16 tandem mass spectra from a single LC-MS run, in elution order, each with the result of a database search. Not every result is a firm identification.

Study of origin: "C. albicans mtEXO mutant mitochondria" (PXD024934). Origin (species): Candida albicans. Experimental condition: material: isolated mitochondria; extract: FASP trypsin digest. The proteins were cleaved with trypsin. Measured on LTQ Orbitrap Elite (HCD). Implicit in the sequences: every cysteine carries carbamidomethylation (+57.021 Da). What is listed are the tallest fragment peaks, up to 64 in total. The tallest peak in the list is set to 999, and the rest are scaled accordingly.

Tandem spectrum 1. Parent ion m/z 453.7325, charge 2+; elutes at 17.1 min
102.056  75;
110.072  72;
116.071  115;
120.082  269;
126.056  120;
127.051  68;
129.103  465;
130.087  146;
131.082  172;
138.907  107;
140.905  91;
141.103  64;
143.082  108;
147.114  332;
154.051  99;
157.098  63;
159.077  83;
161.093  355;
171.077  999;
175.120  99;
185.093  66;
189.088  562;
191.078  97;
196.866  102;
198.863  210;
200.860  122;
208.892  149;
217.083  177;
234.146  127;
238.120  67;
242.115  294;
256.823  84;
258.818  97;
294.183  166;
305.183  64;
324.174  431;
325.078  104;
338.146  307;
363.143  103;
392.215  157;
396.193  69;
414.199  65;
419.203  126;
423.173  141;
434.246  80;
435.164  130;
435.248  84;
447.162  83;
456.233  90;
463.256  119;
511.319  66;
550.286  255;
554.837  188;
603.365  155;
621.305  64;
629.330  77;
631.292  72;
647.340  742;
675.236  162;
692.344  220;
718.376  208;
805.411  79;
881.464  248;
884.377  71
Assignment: TSAPSASASK
Assignment confidence: very strong, 99%
Next best: n/a
Modifications: none
Bonds covered: 9 of 9
Order not fixed by the main ion series: none
Annotated peaks:
129.103  y1-H2O
130.087  y1-NH3
131.082  int SA-CO
147.114  y1
157.098  int PS-CO
159.077  int SA
161.093  a2
171.077  b2-H2O
185.093  int PS
189.088  b2
234.146  y2
242.115  b3-H2O
305.183  y3
324.174  y7++
392.215  y4
414.199  int PSASA
463.256  y5
550.286  y6
629.330  y7-H2O
647.340  y7
718.376  y8
805.411  y9

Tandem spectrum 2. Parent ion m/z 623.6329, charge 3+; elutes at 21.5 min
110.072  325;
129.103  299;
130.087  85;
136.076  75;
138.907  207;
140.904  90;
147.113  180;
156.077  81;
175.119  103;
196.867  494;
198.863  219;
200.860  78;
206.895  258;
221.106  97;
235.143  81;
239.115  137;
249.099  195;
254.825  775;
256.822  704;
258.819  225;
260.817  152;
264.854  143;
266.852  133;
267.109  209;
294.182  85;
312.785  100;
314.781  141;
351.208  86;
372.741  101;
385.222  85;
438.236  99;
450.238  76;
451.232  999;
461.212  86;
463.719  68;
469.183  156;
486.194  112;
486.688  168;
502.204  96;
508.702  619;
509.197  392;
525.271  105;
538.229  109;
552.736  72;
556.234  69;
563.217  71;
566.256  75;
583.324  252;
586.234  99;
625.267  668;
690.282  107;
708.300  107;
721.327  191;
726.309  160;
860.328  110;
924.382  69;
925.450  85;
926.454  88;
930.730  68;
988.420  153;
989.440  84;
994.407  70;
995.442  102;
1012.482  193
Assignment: EHSTTSTISNNNPTHTK
Assignment confidence: strong, 90%
Next best: n/a
Modifications: none
Bonds covered: 7 of 16
Order not fixed by the main ion series: E1-H2, S3-T5, S6-I8, P13-T14, H15-T16
Annotated peaks:
110.072  immonium H
129.103  y1-H2O
130.087  y1-NH3
147.113  y1
239.115  a2
249.099  b2-H2O
267.109  b2
385.222  y3
463.719  b9-H2O++
538.229  b5-H2O
556.234  b5
583.324  y5
726.309  b7-H2O
925.450  y8
926.454  y8 isotope
1012.482  y9

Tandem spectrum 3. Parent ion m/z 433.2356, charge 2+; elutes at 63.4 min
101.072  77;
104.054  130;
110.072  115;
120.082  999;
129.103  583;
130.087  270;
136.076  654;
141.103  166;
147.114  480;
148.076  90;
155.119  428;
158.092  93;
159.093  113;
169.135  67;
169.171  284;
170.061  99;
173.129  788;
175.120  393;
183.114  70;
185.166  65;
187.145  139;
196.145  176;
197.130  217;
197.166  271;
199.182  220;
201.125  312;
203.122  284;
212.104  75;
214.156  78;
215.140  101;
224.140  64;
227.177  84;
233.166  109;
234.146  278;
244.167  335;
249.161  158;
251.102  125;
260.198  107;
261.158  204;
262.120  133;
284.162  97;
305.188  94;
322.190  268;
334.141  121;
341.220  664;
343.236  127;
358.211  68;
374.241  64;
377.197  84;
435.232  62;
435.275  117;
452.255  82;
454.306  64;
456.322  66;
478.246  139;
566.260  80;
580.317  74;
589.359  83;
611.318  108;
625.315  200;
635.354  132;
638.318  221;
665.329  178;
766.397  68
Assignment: VMFNLNK
Assignment confidence: very strong, 98%
Next best: n/a
Modifications: none
Bonds covered: 5 of 6
Order not fixed by the main ion series: F3-N4
Annotated peaks:
104.054  immonium M
120.082  immonium F
129.103  y1-H2O
130.087  y1-NH3
147.114  y1
203.122  a2
261.158  y2
374.241  y3
635.354  y5
766.397  y6

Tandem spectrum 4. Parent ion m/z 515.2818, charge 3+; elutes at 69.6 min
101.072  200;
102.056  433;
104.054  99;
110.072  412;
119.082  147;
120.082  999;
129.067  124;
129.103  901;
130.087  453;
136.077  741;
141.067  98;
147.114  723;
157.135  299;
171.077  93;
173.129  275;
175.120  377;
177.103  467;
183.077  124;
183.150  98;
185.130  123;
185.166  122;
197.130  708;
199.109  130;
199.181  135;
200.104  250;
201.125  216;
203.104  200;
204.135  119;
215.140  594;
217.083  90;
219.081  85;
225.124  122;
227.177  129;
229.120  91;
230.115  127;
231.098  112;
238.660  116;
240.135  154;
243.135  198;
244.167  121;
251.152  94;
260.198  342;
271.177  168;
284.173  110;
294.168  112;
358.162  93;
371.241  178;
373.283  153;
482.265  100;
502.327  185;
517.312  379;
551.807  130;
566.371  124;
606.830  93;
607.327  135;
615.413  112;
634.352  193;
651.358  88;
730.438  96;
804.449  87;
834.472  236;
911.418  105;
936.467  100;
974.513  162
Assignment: ELAQKDEDLEILK
Assignment confidence: very strong, 99%
Next best: n/a
Modifications: none
Bonds covered: 9 of 12
Order not fixed by the main ion series: E1-L2, A3-Q4, D6-E7
Annotated peaks:
101.072  immonium Q
102.056  a1
129.103  y1-H2O
130.087  y1-NH3
147.114  y1
215.140  a2
225.124  b2-H2O
243.135  b2
260.198  y2
358.162  int EDL
373.283  y3
502.327  y4
551.807  y9++
606.830  y10-H2O++
607.327  y10-NH3++
615.413  y5
651.358  y11++
730.438  y6
911.418  b8-H2O
974.513  y8

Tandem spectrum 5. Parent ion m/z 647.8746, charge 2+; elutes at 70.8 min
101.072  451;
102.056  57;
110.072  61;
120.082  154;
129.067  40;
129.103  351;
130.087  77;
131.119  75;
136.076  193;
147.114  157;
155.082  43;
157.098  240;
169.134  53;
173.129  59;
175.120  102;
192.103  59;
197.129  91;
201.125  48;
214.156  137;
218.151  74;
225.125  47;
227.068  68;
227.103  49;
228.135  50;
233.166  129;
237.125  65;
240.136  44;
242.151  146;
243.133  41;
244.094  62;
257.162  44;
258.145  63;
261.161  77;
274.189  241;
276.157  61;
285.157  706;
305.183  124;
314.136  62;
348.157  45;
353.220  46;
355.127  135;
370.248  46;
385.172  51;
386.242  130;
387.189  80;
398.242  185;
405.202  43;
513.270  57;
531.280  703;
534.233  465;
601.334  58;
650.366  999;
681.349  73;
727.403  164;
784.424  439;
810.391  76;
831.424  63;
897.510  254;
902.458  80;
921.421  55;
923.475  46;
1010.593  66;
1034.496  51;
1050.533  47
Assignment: GVQILGPVPESAK
Assignment confidence: very strong, 99%
Next best: n/a
Modifications: none
Bonds covered: 9 of 12
Order not fixed by the main ion series: G1-V2, P7-V8, P9-E10
Annotated peaks:
101.072  immonium Q
102.056  immonium E
129.103  a2
130.087  y1-NH3
147.114  y1
155.082  int GP
157.098  b2
169.134  int PV-CO
197.129  int PV
201.125  y2-NH3
214.156  int QI-CO
218.151  y2
227.103  int PE
228.135  int VQ
242.151  int QI
257.162  a3
285.157  b3
305.183  y3
314.136  int PES
370.248  a4
385.172  int PESA
398.242  b4
513.270  y5-H2O
531.280  y5
727.403  y7
784.424  y8
897.510  y9
1010.593  y10

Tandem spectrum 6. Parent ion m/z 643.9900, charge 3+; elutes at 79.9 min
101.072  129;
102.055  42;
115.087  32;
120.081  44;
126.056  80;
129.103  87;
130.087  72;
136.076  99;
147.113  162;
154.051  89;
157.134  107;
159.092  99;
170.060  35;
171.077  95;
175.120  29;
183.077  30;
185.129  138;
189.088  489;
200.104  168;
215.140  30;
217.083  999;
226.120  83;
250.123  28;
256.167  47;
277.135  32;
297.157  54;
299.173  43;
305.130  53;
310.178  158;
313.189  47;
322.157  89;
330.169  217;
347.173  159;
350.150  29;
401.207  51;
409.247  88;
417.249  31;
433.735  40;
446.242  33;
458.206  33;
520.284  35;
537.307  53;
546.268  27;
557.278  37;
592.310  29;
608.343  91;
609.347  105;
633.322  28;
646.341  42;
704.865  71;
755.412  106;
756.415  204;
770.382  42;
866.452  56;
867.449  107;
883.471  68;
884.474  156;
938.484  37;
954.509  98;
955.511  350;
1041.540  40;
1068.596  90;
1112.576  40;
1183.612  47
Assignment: WYTAPQAAGTIHTDLER
Assignment confidence: strong, 90%
Next best: n/a
Modifications: none
Bonds covered: 10 of 16
Order not fixed by the main ion series: W1-Y2, T3-A4, P5-Q6, G9-T10, T13-D14, L15-E16
Annotated peaks:
101.072  immonium Q
102.055  immonium E
136.076  immonium Y
159.092  immonium W
175.120  y1
322.157  a2
350.150  b2
417.249  y3
592.310  y11++
633.322  y5
704.865  y13++
770.382  y6
883.471  y7
1041.540  y9
1112.576  y10
1183.612  y11

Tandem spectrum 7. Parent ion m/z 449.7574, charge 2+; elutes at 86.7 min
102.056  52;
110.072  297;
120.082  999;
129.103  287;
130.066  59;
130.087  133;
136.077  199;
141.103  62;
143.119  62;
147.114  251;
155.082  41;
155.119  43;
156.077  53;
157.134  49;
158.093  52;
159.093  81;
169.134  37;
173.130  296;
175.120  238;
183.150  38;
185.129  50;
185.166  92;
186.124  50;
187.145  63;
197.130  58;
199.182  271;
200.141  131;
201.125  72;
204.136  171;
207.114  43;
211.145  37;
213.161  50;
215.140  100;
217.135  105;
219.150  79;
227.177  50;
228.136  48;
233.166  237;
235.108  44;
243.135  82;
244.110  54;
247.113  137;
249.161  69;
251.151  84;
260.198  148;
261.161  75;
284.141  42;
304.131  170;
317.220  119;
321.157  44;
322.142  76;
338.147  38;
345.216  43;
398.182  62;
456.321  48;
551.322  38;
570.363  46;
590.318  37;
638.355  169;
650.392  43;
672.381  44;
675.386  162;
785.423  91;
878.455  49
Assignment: IFSSFLGK
Assignment confidence: very strong, 99%
Next best: n/a
Modifications: none
Bonds covered: 6 of 7
Order not fixed by the main ion series: S4-F5
Annotated peaks:
120.082  immonium F
129.103  y1-H2O
130.087  y1-NH3
147.114  y1
186.124  y2-H2O
204.136  y2
233.166  a2
261.161  b2
304.131  int FSS-H2O
317.220  y3
322.142  int FSS
551.322  y5
638.355  y6
785.423  y7

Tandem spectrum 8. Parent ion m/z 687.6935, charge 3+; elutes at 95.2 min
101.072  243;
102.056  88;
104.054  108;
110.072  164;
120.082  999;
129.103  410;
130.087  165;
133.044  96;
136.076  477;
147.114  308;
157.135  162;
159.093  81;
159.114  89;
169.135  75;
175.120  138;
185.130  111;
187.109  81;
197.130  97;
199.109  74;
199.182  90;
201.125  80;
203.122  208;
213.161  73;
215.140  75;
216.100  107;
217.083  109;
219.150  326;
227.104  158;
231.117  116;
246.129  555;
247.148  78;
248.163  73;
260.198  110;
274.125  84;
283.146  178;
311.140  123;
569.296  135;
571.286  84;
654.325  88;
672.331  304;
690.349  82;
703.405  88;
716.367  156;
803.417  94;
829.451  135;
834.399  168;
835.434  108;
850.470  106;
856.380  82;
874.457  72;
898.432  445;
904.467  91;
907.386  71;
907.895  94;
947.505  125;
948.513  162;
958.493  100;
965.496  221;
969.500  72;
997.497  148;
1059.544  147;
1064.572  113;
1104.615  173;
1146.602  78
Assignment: GRLDETPEVVDFADKLEK
Assignment confidence: strong, 90%
Next best: n/a
Modifications: none
Bonds covered: 8 of 17
Order not fixed by the main ion series: G1-E5, P7-E8, A13-E17
Annotated peaks:
102.056  immonium E
120.082  immonium F
129.103  y1-H2O
130.087  y1-NH3
147.114  y1
571.286  b5
654.325  b6-H2O
672.331  b6
703.405  y6
850.470  y7
898.432  b8
965.496  y8
969.500  a9
997.497  b9
1064.572  y9
1146.602  y10-NH3
Likely also present: VSQTELFSSFTK (2+), giving b2 187.109, y2 248.163, y5 569.296, y6 716.367, y7 829.451, y8 958.493, y9 1059.544

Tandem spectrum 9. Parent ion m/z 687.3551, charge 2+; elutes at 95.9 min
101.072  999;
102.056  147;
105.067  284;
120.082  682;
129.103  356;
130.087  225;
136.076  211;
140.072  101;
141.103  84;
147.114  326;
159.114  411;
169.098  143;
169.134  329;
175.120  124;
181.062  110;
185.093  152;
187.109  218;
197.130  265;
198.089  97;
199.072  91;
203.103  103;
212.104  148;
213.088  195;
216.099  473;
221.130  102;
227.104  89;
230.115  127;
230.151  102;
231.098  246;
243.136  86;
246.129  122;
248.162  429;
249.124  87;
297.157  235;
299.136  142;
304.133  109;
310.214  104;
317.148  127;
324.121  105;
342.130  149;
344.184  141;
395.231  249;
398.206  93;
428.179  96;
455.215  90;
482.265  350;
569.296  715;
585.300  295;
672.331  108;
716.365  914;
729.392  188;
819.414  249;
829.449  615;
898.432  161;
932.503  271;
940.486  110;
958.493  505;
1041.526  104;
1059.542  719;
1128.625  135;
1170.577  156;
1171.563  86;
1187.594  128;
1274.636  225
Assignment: VSQTELFSSFTK
Assignment confidence: very strong, 99%
Next best: n/a
Modifications: none
Bonds covered: 11 of 11
Order not fixed by the main ion series: none
Annotated peaks:
101.072  immonium Q
102.056  immonium E
120.082  immonium F
129.103  y1-H2O
130.087  y1-NH3
147.114  y1
159.114  a2
169.098  b2-H2O
187.109  b2
198.089  int SQ-H2O
203.103  int TE-CO
212.104  int QT-H2O
213.088  int TE-H2O
216.099  int SQ
221.130  int FT-CO
230.115  int QT
230.151  y2-H2O
231.098  int TE
243.136  int EL
248.162  y2
249.124  int FT
297.157  b3-H2O
299.136  int SQT-H2O
317.148  int SQT
344.184  int TEL
395.231  y3
398.206  b4-H2O
482.265  y4
569.296  y5
585.300  y10-H2O++
716.365  y6
829.449  y7
940.486  y8-H2O
958.493  y8
1041.526  y9-H2O
1059.542  y9
1170.577  y10-NH3
1187.594  y10
1274.636  y11

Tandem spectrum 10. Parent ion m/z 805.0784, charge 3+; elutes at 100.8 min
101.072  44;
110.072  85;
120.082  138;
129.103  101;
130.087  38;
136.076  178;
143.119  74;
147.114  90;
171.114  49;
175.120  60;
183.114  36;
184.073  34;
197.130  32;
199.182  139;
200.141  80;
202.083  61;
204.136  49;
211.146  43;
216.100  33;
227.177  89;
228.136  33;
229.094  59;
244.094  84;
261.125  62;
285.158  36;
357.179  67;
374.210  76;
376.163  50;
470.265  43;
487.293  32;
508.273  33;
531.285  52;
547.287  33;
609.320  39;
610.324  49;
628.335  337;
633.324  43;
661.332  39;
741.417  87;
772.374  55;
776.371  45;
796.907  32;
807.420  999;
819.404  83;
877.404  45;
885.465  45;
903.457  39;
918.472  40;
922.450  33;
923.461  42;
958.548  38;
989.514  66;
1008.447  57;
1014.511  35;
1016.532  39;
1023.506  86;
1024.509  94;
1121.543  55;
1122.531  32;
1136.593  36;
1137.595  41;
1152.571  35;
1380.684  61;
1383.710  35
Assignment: ALTHWYIETNENSILPPSEAK
Assignment confidence: strong, 90%
Next best: n/a
Modifications: none
Bonds covered: 8 of 20
Order not fixed by the main ion series: A1-W5, T9-I14, P17-A20
Annotated peaks:
110.072  immonium H
129.103  y1-H2O
130.087  y1-NH3
136.076  immonium Y
147.114  y1
200.141  y2-H2O
531.285  y5
609.320  b5
610.324  y6-H2O
628.335  y6
741.417  y7
772.374  b6
885.465  b7
1014.511  b8

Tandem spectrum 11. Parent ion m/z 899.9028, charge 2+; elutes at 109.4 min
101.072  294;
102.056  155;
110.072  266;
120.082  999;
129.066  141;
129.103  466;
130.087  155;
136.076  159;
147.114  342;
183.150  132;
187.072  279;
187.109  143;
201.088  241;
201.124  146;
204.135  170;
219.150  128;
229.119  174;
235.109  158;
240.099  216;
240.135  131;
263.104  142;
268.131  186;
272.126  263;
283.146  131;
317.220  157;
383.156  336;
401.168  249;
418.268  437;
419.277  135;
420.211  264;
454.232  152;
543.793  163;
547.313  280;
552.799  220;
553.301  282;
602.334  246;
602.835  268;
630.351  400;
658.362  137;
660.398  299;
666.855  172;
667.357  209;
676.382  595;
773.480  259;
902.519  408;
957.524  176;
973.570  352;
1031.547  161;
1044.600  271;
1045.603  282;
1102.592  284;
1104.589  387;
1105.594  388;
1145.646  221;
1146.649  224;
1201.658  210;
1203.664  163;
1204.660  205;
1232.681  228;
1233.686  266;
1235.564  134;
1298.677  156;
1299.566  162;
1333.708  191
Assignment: EGVDVFDM(ox)EMPISEGK
Assignment confidence: moderate, 70%
Next best: EGVDVFDMEM(ox)PISEGK (very weak, 15%)
Too few site-determining ions to place the modification firmly.
Annotated peaks for the first candidate:
102.056  a1
120.082  immonium F
129.103  y1-H2O
130.087  y1-NH3
147.114  y1
187.072  b2
187.109  y2-NH3
204.135  y2
268.131  b3-H2O
272.126  int GVD
383.156  b4-H2O
401.168  b4
420.211  y4
630.351  y6
1235.564  y11-CH4SO
1299.566  y11

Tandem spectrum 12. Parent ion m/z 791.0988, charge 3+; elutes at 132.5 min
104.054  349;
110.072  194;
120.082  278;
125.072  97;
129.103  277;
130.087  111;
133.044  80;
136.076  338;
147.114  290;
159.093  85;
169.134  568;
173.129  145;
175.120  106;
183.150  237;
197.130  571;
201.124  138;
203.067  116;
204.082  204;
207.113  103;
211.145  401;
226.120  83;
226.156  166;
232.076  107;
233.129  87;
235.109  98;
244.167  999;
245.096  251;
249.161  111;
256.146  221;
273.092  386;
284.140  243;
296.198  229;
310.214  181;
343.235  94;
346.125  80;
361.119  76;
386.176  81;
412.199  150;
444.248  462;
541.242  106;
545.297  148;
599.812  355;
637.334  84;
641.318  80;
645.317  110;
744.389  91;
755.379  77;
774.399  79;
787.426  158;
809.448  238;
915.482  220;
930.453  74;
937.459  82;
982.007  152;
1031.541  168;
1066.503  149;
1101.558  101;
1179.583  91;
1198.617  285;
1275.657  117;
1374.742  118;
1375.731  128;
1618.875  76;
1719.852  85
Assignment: IPVVTEDPFLQYRPFPEVPK
Assignment confidence: strong, 90%
Next best: n/a
Modifications: none
Bonds covered: 7 of 19
Order not fixed by the main ion series: I1-P2, T5-D7, P8-E17
Annotated peaks:
120.082  immonium F
129.103  y1-H2O
130.087  y1-NH3
136.076  immonium Y
147.114  y1
183.150  a2
211.145  b2
226.156  y2-H2O
244.167  y2
296.198  int PVV
310.214  b3
343.235  y3
346.125  int TED
641.318  int PVVTED
809.448  y13++
982.007  y16++
1031.541  y17++
Likely also present: SDMPSSYFNYIEYHSDFIR (3+), giving y1 175.120, b2 203.067, y5 637.334, y7 937.459, y8 1066.503, y9 1179.583

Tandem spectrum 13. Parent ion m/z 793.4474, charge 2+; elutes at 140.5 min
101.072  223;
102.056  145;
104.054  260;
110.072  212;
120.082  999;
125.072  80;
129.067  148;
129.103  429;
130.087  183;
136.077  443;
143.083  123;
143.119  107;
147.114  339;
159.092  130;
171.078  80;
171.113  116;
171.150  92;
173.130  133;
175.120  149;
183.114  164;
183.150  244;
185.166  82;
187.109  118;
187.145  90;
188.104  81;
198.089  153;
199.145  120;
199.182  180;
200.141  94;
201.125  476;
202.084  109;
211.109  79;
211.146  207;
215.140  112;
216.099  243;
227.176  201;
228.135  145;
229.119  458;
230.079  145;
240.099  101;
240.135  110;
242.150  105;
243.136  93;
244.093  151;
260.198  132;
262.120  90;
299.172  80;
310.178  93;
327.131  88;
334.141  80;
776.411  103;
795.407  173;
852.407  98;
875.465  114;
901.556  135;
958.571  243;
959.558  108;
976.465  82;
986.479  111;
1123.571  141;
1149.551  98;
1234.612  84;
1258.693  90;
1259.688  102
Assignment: EVVSNVSAIINAIEK
Assignment confidence: strong, 90%
Next best: n/a
Modifications: none
Bonds covered: 4 of 14
Order not fixed by the main ion series: E1-V2, S4-V6, S7-E14
Annotated peaks:
102.056  a1
129.103  y1-H2O
130.087  y1-NH3
147.114  y1
201.125  a2
211.109  b2-H2O
229.119  b2
310.178  b3-H2O
958.571  y9
1258.693  y12
1259.688  y12 isotope

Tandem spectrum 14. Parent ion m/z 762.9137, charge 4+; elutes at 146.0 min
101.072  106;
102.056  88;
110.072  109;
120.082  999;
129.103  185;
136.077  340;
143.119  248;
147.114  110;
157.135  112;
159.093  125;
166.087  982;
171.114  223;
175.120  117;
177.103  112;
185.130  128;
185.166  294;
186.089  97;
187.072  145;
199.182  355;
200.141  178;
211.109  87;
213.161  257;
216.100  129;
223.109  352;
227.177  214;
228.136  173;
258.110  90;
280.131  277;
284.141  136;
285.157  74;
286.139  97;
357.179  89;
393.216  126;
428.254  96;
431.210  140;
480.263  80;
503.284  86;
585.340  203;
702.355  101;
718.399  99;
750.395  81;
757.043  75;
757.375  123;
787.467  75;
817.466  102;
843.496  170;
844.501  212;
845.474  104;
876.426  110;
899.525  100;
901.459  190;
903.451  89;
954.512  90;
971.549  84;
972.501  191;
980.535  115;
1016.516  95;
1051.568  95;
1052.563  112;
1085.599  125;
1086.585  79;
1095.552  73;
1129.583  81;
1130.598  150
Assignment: ILATNSVPVLHEANDIYLIAGGAFVEHGK
Assignment confidence: weak, 60%
Next best: anything else (weak, 40%)
Annotated peaks:
102.056  immonium E
110.072  immonium H
120.082  immonium F
129.103  y1-H2O
136.077  immonium Y
147.114  y1
186.089  int AGG
199.182  a2
227.177  b2
285.157  y5++
901.459  y9
972.501  y10

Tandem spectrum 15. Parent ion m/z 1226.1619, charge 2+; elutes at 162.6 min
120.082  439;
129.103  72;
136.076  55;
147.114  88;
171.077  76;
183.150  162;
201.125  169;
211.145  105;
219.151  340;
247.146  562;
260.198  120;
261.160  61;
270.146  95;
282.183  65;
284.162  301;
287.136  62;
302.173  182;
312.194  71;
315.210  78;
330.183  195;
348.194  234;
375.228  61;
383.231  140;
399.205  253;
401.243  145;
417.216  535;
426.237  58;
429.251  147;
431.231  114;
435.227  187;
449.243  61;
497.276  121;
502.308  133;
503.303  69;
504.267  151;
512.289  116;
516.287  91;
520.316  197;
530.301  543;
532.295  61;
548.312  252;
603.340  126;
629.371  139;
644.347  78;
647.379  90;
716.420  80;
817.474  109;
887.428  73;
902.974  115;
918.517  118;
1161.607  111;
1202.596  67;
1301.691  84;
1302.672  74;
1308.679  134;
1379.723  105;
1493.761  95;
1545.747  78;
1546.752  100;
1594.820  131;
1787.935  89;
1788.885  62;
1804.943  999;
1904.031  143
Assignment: FVTSIVPITNAFNETTLVEDLK
Assignment confidence: very strong, 99%
Next best: n/a
Modifications: none
Bonds covered: 18 of 21
Order not fixed by the main ion series: F1-V2, P7-I8, N13-E14
Annotated peaks:
120.082  immonium F
129.103  y1-H2O
147.114  y1
183.150  int PI-CO
201.125  int VT
211.145  int PI
219.151  a2
247.146  b2
260.198  y2
284.162  int TSI-H2O
287.136  int TNA
302.173  int TSI
312.194  int PIT
330.183  b3-H2O
348.194  b3
375.228  y3
401.243  int VTSI
417.216  b4-H2O
426.237  int PITN
435.227  b4
497.276  int PITNA
504.267  y4
520.316  a5
530.301  b5-H2O
548.312  b5
603.340  y5
629.371  b6-H2O
644.347  int PITNAF
647.379  b6
716.420  y6
817.474  y7
902.974  y16++
918.517  y8
1161.607  y10
1308.679  y11
1379.723  y12
1493.761  y13
1594.820  y14
1787.935  y16-NH3
1804.943  y16
1904.031  y17

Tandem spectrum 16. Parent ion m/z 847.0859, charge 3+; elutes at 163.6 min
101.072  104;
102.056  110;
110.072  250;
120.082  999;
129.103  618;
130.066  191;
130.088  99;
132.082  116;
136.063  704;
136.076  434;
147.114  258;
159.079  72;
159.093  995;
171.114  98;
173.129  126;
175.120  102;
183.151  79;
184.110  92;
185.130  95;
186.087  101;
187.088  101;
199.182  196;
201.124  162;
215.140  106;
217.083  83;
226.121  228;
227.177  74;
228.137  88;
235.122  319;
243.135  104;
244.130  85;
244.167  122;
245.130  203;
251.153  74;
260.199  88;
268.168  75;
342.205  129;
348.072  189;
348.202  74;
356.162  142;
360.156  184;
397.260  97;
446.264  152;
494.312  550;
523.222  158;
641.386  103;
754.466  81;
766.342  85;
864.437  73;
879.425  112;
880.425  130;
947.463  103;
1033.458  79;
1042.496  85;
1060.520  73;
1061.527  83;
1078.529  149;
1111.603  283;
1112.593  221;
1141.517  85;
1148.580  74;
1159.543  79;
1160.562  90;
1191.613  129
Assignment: DKPFDYIFDTWGGNELFPHLK
Assignment confidence: very strong, 99%
Next best: n/a
Modifications: none
Bonds covered: 11 of 20
Order not fixed by the main ion series: D1-K2, P3-Y6, F8-D9, T10-W11, G12-E15
Annotated peaks:
102.056  immonium E
110.072  immonium H
120.082  immonium F
129.103  y1-H2O
130.088  y1-NH3
136.076  immonium Y
147.114  y1
159.093  immonium W
215.140  int EL-CO
217.083  int DT
226.121  b2-H2O
235.122  int PH
243.135  int EL
244.130  b2
245.130  int PF
251.153  int HL
260.199  y2
360.156  int PFD
397.260  y3
494.312  y4
523.222  int PFDY
641.386  y5
754.466  y6
766.342  b6
879.425  b7
1111.603  y10
1141.517  b9
1148.580  y19++